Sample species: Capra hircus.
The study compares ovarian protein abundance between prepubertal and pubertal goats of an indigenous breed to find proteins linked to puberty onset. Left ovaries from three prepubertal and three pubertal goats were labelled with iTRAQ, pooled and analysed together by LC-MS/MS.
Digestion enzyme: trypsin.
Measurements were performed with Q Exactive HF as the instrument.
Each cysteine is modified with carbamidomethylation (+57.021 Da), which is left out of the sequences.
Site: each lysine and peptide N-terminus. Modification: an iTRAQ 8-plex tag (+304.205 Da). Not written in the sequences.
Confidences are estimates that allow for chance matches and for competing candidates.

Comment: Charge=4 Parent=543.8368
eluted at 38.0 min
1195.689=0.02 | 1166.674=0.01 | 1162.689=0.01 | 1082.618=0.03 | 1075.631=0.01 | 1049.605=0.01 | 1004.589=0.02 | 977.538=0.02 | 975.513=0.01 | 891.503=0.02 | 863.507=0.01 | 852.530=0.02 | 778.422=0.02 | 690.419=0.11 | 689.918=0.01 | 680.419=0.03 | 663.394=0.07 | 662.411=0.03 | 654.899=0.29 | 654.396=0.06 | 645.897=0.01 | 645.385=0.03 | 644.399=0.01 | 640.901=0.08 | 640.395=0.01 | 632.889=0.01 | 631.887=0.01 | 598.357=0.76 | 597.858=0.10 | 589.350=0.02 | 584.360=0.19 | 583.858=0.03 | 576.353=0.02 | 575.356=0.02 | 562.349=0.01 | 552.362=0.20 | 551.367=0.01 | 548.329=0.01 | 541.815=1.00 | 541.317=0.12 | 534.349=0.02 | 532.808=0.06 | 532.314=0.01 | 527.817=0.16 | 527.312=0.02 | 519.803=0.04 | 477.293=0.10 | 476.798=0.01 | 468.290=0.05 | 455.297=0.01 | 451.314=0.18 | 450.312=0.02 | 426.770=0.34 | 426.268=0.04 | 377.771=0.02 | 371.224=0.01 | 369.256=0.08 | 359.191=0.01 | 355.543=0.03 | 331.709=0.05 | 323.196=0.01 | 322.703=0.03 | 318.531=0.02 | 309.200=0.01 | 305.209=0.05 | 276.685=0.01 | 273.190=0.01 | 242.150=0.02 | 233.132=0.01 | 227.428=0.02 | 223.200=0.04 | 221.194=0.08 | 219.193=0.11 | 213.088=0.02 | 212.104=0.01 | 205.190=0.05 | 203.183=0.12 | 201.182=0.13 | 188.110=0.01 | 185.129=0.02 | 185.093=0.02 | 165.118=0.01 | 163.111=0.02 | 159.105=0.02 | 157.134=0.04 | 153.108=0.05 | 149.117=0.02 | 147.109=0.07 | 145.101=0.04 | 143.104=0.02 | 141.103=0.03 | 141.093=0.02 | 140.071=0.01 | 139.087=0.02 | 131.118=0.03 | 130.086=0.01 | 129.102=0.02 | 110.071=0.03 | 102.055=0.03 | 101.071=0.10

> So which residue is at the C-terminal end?
Lysine, i.e. K.

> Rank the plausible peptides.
{"KDTELLALQTK": "99%"}

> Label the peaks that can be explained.
immonium Q 101.071, immonium E 102.055, internal LA-CO 157.134, internal LA 185.129, y2++ 276.685, intact tag 305.209, y3-H2O++ 331.709, b1++ 369.256, internal LALQ 426.268, b2++ 426.770, y1 451.314, b3-H2O++ 468.290, b3++ 477.293, b4-H2O++ 532.808, y2-H2O 534.349, b4++ 541.815, y2 552.362, b5-H2O++ 589.350, b5++ 598.357, b6-H2O++ 645.897, b6++ 654.899, y3-H2O 662.411, y3-NH3 663.394, y3 680.419, b7++ 690.419, b2 852.530, b4 1082.618, b5 1195.689

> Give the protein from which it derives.
ELKS/RAB6-interacting/CAST family member 1 (ERC1, A0A452DQK8), residues 478 to 488 (other genes whose proteins hold it: 7).

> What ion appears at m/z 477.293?
m/z 477.293, ion b3++, the first 3 residues (KDT), charge 2+.

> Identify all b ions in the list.
b1, b2, b3, b4, b5, b6 and b7.